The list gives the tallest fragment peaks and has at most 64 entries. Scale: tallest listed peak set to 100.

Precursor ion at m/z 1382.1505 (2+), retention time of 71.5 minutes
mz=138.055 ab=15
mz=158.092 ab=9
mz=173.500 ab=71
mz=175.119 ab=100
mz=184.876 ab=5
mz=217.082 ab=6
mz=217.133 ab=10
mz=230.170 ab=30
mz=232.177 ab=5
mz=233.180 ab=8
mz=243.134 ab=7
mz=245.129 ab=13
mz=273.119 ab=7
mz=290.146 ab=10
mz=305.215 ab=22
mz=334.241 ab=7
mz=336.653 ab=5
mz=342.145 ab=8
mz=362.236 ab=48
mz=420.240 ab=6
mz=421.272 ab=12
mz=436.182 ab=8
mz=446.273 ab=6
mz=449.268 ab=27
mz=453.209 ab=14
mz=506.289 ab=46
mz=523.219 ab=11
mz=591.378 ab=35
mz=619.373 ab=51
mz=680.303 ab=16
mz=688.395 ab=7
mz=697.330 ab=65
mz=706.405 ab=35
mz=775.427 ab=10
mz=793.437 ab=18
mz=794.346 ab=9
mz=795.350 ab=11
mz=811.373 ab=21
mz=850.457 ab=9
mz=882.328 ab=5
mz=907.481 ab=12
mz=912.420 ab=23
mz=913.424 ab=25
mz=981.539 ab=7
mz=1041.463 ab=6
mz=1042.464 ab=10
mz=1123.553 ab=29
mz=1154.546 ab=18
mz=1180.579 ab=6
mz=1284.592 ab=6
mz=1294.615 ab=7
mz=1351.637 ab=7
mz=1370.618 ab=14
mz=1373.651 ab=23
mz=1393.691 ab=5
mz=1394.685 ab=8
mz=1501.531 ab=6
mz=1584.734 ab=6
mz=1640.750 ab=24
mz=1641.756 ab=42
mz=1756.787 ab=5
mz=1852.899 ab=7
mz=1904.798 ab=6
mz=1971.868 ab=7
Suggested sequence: (tmtpro)-GSGLSSGGTDGGGVSELETNPFYDR
Est. probability: 99%
Modified residues: a TMTpro tag on the N-terminus; Formula: C110[13C]7H180N30[15N]2O45; Explained intensity: 78%; Cleavages seen: 20 of 24; Protein: ATP synthase mitochondrial F1 complex assembly factor 1 (Predicted), isoform CRA_a (Atpaf1, A6JZ48); Position in protein: 75-99; Order not shown by the fragments: T9-D10, S15-E16, P21-F22
Matched peaks:
y(1)-NH3: 158.092
y(1): 175.119
TD internal: 217.082
PF-CO internal: 217.133
EL internal: 243.134
PF internal: 245.129
y(2)-NH3: 273.119
y(2): 290.146
intact tag: 305.215
a(1): 334.241
b(1): 362.236
a(2): 421.272
y(3)-NH3: 436.182
b(2): 449.268
y(3): 453.209
b(3): 506.289
PFYD internal: 523.219
a(4): 591.378
b(4): 619.373
y(5)-NH3: 680.303
b(5)-H2O: 688.395
y(5): 697.330
b(5): 706.405
b(6)-H2O: 775.427
b(6): 793.437
y(6)-NH3: 794.346
y(6): 811.373
b(7): 850.457
b(8): 907.481
y(7): 912.420
y(7) 13C: 913.424
y(8): 1041.463
b(10): 1123.553
y(9): 1154.546
b(11): 1180.579
b(13): 1294.615
y(11): 1370.618
prec-NH3++: 1373.651
b(14): 1393.691
b(14) 13C: 1394.685
y(15): 1640.750
y(15) 13C: 1641.756

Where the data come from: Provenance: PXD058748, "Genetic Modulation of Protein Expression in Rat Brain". Species sampled: Rattus norvegicus. The sample: material: whole brain. Digestion of the proteins employed trypsin. Spectra from Orbitrap Fusion, fragmentation method HCD.